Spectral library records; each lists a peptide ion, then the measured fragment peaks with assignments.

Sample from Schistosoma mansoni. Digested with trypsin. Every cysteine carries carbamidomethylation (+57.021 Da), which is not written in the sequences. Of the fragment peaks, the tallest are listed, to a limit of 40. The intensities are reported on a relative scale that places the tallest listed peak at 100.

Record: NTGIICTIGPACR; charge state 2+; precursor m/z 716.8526
101.071	12	?
110.071	28	?
120.081	18	?
129.102	54	?
130.086	17	?
136.076	36	?
147.113	22	?
171.076	11	?
175.119	38	y1
185.165	11	?
187.144	17	int(TI-CO)
188.102	14	a2
198.087	14	b2-H2O
199.071	11	b2-NH3
201.123	13	?
207.112	21	?
215.139	13	int(TI)
216.097	100	b2
226.118	16	int(GPA)
230.077	17	?
235.106	14	?
255.108	20	b3-H2O
273.119	52	b3
358.207	15	a4
386.201	19	b4
503.239	19	y4
543.234	22	y5-NH3
560.260	63	y5
673.344	26	y6
774.391	41	y7
873.482	29	?
934.422	85	y8
936.418	10	?
1001.532	12	?
1047.507	83	y9
1049.502	14	?
1098.590	46	?
1100.568	11	?
1160.581	11	y10
1217.615	27	y11
Posterior probability: 0.99

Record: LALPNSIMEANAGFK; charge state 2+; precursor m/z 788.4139
110.070	55	?
120.081	59	imm F
129.102	59	y1-H2O
130.086	21	y1-NH3
136.076	48	?
147.113	29	y1
157.133	27	a2
159.091	34	?
173.128	22	int(SI-CO)
175.119	41	?
183.149	12	?
185.129	55	b2
185.165	12	?
187.144	46	?
197.129	14	?
201.123	24	int(SI)
212.103	49	int(PN)
213.087	12	?
215.139	31	?
259.122	12	?
263.139	27	?
281.124	19	int(PNS-H2O)
294.181	12	y2
299.135	37	int(PNS)
303.214	25	?
333.154	14	?
351.203	19	y3
365.218	12	?
367.198	18	?
394.209	12	?
422.242	17	y4
536.285	19	y5
607.319	39	y6
736.361	34	y7
867.401	100	y8
980.494	17	y9
1067.521	36	y10
1181.565	35	y11
1278.610	19	y12
1279.626	24	?
Posterior probability: 0.99